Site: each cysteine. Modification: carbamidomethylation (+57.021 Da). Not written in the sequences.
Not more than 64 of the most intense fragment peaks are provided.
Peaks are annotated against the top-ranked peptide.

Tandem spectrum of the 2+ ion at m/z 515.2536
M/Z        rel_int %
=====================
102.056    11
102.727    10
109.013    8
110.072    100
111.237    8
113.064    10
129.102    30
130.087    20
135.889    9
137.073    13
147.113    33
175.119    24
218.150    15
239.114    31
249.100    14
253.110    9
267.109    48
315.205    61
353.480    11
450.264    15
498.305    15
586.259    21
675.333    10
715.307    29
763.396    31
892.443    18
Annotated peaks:
147.113 y1
218.150 y2
315.205 y3
763.396 y7
892.443 y8
267.109 b2
586.259 b5
715.307 b6
129.102 y1-H2O
130.087 y1-NH3
249.100 b2-H2O
239.114 a2
102.056 imm(E)
110.072 imm(H)
Peptide matches: {"HEFTAEPAK": "near certain, 99%"}
Mods: none; Formula: C46H68N12O15; Calculated mass: 1028.4927 Da; Bond coverage: 6 of 8; Protein: VDE lipocalin domain-containing protein (LOC112279974, A0A2K1KUF6)

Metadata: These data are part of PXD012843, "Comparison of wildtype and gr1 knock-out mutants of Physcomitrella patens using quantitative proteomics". Source organism: Physcomitrium patens. Conditions of this sample: material: protonema; treatment: high light; time: 1 h; mixed genotypes: wild type background (plastid roGFP2 sensor line) and gr1 knockout. Digestion of the proteins employed trypsin. Note that the data were acquired on Q Exactive with HCD fragmentation.